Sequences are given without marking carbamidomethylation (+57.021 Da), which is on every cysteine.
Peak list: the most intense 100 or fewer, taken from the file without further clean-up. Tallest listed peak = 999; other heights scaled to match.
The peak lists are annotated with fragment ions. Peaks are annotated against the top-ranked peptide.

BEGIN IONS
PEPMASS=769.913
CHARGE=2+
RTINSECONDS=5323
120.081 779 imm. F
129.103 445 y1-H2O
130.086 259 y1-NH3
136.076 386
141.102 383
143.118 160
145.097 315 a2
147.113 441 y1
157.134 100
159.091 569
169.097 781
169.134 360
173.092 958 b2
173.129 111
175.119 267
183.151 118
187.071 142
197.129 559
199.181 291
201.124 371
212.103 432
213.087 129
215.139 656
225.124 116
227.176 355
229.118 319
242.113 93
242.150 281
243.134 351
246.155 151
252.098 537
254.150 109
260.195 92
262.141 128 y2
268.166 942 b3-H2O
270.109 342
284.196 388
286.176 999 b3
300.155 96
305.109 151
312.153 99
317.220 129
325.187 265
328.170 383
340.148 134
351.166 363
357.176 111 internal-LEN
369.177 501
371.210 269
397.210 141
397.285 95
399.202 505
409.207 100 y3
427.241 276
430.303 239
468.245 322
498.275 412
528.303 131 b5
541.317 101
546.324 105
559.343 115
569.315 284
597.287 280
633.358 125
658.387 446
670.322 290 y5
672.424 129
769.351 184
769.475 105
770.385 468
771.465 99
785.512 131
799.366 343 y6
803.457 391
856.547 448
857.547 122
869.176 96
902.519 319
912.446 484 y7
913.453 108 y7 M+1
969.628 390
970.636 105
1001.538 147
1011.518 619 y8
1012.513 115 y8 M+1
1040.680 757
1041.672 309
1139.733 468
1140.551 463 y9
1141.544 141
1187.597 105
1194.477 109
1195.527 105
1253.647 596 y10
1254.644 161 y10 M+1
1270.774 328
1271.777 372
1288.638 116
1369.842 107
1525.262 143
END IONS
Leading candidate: TAILEVLENFFDK
Estimated confidence: high
Calculated monoisotopic mass: 1537.8028 Da
Share of listed intensity explained: 30%
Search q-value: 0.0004
Source protein: Methyltransferase-like 26 (PSYICH_LOCUS11138, A0A9P0D209)
Residues: 68-80
Organism: Psylliodes chrysocephalus
Neutral mass: 1537.811 Da

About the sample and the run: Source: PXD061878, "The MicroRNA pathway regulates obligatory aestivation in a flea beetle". The sample derives from Psylliodes chrysocephalus. Sample conditions: material: whole body, adult females (pool of 4). Digestion protease: trypsin. The peptide ions were fragmented by HCD; the mass spectrometer was Q Exactive.